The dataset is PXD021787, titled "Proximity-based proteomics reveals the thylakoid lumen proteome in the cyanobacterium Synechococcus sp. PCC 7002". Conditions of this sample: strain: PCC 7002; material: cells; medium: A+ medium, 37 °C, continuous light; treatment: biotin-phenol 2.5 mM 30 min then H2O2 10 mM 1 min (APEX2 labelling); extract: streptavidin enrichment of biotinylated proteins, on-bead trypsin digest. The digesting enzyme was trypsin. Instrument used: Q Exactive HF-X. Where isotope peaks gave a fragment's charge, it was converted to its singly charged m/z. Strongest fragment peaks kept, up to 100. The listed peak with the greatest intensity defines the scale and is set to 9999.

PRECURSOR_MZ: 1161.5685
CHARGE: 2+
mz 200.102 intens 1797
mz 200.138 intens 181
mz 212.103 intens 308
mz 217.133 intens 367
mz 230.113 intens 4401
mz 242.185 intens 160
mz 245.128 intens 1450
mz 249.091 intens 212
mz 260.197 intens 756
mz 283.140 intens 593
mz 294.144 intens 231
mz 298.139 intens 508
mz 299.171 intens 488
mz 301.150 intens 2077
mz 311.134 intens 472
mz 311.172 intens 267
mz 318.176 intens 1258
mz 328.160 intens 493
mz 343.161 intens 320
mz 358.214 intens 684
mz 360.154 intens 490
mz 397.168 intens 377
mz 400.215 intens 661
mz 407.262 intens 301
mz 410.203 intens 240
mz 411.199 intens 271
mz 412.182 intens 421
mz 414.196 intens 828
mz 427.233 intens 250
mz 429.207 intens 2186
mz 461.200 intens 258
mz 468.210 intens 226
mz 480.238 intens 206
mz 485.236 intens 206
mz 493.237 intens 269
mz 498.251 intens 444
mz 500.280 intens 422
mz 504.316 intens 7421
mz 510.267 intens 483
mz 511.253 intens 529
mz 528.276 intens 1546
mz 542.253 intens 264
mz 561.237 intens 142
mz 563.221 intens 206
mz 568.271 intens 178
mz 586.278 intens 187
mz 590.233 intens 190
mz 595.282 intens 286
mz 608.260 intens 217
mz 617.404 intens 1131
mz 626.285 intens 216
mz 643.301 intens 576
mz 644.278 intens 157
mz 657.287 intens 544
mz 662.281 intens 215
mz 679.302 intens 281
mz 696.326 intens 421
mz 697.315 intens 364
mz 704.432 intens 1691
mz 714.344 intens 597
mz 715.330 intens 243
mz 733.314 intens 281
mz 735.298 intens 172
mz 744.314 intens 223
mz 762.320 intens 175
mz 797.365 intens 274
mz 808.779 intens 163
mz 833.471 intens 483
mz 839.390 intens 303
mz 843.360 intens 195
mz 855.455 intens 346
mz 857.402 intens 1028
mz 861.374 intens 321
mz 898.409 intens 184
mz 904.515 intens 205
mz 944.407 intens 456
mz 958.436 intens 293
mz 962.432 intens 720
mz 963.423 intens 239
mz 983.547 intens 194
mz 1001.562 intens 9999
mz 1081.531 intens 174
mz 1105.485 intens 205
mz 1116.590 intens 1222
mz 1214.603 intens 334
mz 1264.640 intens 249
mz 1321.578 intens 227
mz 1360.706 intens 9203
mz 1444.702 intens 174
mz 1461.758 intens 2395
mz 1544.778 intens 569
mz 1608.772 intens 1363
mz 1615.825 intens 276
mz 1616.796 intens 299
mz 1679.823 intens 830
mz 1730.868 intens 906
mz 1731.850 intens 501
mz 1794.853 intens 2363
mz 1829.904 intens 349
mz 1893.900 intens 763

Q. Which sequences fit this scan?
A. TQAQVDAM[Oxidation]TPFDPAESLPFIK
Confidence in the match: 99%

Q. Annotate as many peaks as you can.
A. QA internal = 200.102, b2-H2O = 212.103, PF-CO internal = 217.133, b2 = 230.113, y2-H2O = 242.185, PF internal = 245.128, M[Oxidation]T internal = 249.091, y2 = 260.197, b3-H2O = 283.140, PAE internal = 298.139, AQV internal = 299.171, b3 = 301.150, QAQ internal = 328.160, QVD internal = 343.161, LPF internal = 358.214, PFD internal = 360.154, y3 = 407.262, b4-H2O = 411.199, b4-NH3 = 412.182, AQVD internal = 414.196, b4 = 429.207, TPFD internal = 461.200, PAESL internal = 498.251, a5 = 500.280, y4 = 504.316, b5-H2O = 510.267, b5-NH3 = 511.253, b5 = 528.276, y5 = 617.404, b6-NH3 = 626.285, b6 = 643.301, PFDPAE internal = 657.287, b7-H2O = 696.326, b7-NH3 = 697.315, y6 = 704.432, b7 = 714.344, y7 = 833.471, b8-H2O = 843.360, b8 = 861.374, y8 = 904.515, b9-H2O = 944.407, b9 = 962.432, y9-H2O = 983.547, y9 = 1001.562, y10 = 1116.590, b12 = 1321.578, y12 = 1360.706, y13 = 1461.758, y14 = 1608.772, y15-CH4SO = 1615.825, y15 = 1679.823, y16-CH4SO = 1730.868, y16 = 1794.853, y17 = 1893.900